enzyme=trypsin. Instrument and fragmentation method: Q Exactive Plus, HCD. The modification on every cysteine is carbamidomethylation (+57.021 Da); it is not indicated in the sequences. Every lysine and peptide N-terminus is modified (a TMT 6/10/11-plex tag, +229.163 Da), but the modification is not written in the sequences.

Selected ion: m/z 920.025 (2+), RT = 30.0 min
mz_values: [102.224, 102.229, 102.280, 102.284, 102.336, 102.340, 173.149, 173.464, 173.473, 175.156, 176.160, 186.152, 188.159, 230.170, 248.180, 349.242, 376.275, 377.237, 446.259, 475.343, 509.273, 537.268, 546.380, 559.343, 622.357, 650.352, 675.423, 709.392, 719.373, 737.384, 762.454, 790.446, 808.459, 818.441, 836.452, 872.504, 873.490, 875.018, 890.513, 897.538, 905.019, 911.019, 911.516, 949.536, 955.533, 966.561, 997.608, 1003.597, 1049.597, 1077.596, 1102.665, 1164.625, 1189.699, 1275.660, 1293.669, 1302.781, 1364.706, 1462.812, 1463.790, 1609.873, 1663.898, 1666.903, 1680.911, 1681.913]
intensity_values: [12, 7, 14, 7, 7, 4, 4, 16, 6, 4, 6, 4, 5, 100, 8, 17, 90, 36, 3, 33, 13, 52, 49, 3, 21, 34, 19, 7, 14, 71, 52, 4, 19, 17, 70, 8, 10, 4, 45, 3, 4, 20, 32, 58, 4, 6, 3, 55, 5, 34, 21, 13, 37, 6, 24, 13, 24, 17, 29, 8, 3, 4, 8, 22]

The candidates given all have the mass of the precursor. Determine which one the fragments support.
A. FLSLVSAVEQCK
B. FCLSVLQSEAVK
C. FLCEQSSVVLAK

Answer: B
Matching b and y ions: 4 for A, 21 for B and 6 for C.

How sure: almost certain, 99%
Annotated peaks:
230.17	cleaved tag
349.24	a1
376.28	y1
377.24	b1
475.34	y2
509.27	a2
537.27	b2
546.38	y3
622.36	a3
650.35	b3
675.42	y4
709.39	a4
719.37	b4-H2O
737.38	b4
762.45	y5
808.46	a5
818.44	b5-H2O
836.45	b5
872.50	y6-H2O
873.49	y6-NH3
890.51	y6
911.02	parent-H2O++
911.52	parent-NH3++
949.54	b6
1003.60	y7
1049.60	a7
1077.60	b7
1102.67	y8
1164.63	b8
1189.70	y9
1275.66	b9-H2O
1293.67	b9
1302.78	y10
1364.71	b10
1462.81	y11